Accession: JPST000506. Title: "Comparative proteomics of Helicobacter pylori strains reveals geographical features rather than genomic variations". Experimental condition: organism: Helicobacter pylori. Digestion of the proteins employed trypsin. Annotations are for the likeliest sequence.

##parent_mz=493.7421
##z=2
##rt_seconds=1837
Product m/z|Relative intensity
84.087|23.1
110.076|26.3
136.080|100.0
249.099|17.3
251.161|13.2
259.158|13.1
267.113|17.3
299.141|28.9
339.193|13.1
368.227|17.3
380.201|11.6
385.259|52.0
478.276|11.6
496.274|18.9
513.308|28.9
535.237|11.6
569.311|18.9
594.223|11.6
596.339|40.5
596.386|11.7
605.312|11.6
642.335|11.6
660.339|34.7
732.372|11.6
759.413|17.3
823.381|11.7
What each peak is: y3 +PLR = 385.259, y4 +Q = 513.308, y5 +M(ox) = 660.339, y3-NH3 = 368.227, y6-CH4SO = 759.413, a2 = 299.141
Best hit: YYM(ox)QPLR
Confidence: almost certain
Modified residues: oxidation on M3
Molecular formula: C45H67N11O12S
Error: +0.5 ppm
Intensity explained: 31%
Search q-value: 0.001
From protein: Probable L-asparaginase (ansA, O25424)
Organism: Helicobacter pylori
Observed mass: 985.470 Da
Order taken from the database: P5-R7